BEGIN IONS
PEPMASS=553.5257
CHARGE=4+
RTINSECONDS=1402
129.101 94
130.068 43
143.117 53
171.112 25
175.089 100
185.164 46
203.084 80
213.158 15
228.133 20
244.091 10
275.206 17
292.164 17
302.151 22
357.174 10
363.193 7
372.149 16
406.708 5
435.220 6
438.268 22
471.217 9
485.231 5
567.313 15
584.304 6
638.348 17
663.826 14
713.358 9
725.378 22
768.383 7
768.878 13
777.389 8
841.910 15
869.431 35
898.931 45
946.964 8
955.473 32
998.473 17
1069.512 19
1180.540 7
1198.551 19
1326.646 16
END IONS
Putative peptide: MAVLNEQVKEAEGSSAEYKK
P(correct): 99%
Lower-ranked matches: none
PTMs: none; Calculated mass: 2210.0889 Da; Bonds covered: 17 of 19; Organism: Homo sapiens; Observed mass: 2210.074 Da; Order not shown by the fragments: M1-A2
Interpreted peaks: {"275.21": "y2", "438.27": "y3", "567.31": "y4", "638.35": "y5", "725.38": "y6", "363.19": "y6++", "406.71": "y7++", "869.43": "y8", "435.22": "y8++", "998.47": "y9", "1069.51": "y10", "357.17": "y10+++", "1198.55": "y11", "1326.65": "y12", "663.83": "y12++", "713.36": "y13++", "777.39": "y14++", "841.91": "y15++", "898.93": "y16++", "955.47": "y17++", "203.08": "b2", "302.15": "b3", "129.10": "y1-H2O", "1180.54": "y11-H2O", "768.38": "y14-H2O++", "768.88": "y14-NH3++", "946.96": "y17-NH3++", "175.09": "a2", "143.12": "int AV-CO", "171.11": "int AV", "185.16": "int VL-CO", "213.16": "int VL", "228.13": "int LN", "244.09": "int NE", "292.16": "int YK", "372.15": "int NEQ", "471.22": "int NEQV", "485.23": "int LNEQ"}

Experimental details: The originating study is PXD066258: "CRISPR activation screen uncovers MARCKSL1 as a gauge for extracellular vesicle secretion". Sampled organism(s): Homo sapiens. TurboID streptavidin pull-down gel bands; reduction, alkylation, in-gel trypsin digestion. Proteolysis: trypsin. How were the ions fragmented? By HCD.